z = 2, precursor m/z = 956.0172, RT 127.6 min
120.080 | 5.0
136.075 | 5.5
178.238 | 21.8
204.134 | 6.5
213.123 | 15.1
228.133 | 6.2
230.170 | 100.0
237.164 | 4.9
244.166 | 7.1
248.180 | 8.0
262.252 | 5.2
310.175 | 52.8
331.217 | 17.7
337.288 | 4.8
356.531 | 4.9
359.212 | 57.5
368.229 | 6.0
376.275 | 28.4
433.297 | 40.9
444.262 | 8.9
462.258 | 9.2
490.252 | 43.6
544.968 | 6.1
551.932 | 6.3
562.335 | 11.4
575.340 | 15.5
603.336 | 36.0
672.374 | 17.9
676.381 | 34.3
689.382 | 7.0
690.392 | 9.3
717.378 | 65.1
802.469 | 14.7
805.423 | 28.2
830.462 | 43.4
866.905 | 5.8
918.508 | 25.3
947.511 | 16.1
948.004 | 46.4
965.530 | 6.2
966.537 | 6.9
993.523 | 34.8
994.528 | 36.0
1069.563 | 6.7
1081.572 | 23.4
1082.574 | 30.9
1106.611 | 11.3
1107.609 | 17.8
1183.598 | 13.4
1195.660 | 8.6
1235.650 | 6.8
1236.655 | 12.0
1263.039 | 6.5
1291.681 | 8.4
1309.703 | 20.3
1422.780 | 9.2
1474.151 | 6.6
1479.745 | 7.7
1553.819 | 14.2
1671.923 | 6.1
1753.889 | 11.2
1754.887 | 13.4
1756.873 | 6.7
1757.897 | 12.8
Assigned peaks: [(376.275, "y1"), (433.297, "y2"), (562.335, "y3"), (676.381, "y4"), (805.423, "y5"), (918.508, "y6"), (1081.572, "y7"), (359.212, "b1"), (490.252, "b2"), (603.336, "b3"), (717.378, "b4"), (830.462, "b5"), (993.523, "b6"), (1106.611, "b7"), (1235.650, "b8"), (1291.681, "y9-NH3"), (331.217, "a1"), (462.258, "a2"), (575.340, "a3"), (689.382, "a4"), (802.469, "a5"), (965.530, "a6"), (947.511, "p-NH3(2+)"), (228.133, "internal LN"), (136.075, "imm. Y"), (230.170, "cleaved tag"), (966.537, "a6+i"), (994.528, "b6+i"), (1082.574, "y7+i")]
Suggested sequence: (tmt)-EMLNLYIENEGK(tmt)
Probability: 0.99
Other possibilities: none close
PTMs: a TMT 6/10/11-plex tag on the N-terminus and a TMT 6/10/11-plex tag on K12; Molecular formula: C79[13C]8H141N17[15N]2O26S; Backbone bonds with an ion: 11 of 11; Source protein: Heat shock 70 kDa protein 4 (HSPA4, A0ABI7ZTF3); Position in protein: 610-621; Taxon: Felis catus; Order not fixed by the main ion series: none

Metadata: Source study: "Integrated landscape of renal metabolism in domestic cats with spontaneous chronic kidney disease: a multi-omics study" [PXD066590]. Sample source (organism): Felis catus. The sample: material: kidney cortex. Proteolysis was carried out with trypsin. Mass spectrometer: Orbitrap Fusion Lumos.